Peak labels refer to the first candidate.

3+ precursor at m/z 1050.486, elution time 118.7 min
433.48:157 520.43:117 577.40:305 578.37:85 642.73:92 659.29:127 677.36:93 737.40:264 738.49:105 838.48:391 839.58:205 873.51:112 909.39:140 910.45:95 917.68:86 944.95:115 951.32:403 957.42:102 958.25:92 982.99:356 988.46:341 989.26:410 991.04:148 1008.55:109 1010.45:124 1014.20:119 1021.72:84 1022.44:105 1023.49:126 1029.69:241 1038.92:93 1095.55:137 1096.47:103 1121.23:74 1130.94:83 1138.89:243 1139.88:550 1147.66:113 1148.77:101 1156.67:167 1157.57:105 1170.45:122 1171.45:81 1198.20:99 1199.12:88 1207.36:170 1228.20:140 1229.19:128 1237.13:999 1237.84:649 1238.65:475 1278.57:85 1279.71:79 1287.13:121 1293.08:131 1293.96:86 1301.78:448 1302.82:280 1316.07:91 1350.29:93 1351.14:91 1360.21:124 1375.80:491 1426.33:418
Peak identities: 433.48 y2; 520.43 y3; 577.40 y4; 578.37 y4 isotope; 659.29 b6-H2O; 677.36 b6; 737.40 y5; 738.49 y5 isotope; 838.48 y6; 839.58 y6 isotope; 873.51 b8; 909.39 y7; 910.45 y7 isotope; 957.42 y15++; 988.46 y24+++; 1010.45 y8; 1095.55 y17++; 1121.23 b19++; 1147.66 b20-H2O++; 1156.67 b20++; 1170.45 y9; 1171.45 y9 isotope; 1198.20 b21-H2O++; 1207.36 b21++; 1237.13 y20++; 1287.13 b22++; 1301.78 y21++; 1350.29 b24-H2O++
Sequence: SVLTM[Oxidation]EPVSFENEHSYLC[Carbamidomethyl]TATC[Carbamidomethyl]GSGK[TMT6plex] (confident)
Mods: oxidation on M5, carbamidomethylation on C18, carbamidomethylation on C22 and a TMT 6/10/11-plex tag on K26 | Matched intensity: 43% | Bonds covered: 14 of 25 | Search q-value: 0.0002 | Order taken from the database: S1-V2, L3-M5, P7-V8, F10-E11, N12-L17, G25-K26

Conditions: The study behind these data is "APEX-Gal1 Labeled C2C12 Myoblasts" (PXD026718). Source species: Mus musculus. Conditions of this sample: strain: C2C12; material: myoblast cells; treatment: APEX-galectin-1 proximity labeling; extract: streptavidin enrichment of biotinylated proteins. enzyme=trypsin. MS instrument: Orbitrap Fusion | fragmentation: CID. Expect fragment mass errors of up to 0.5 m/z.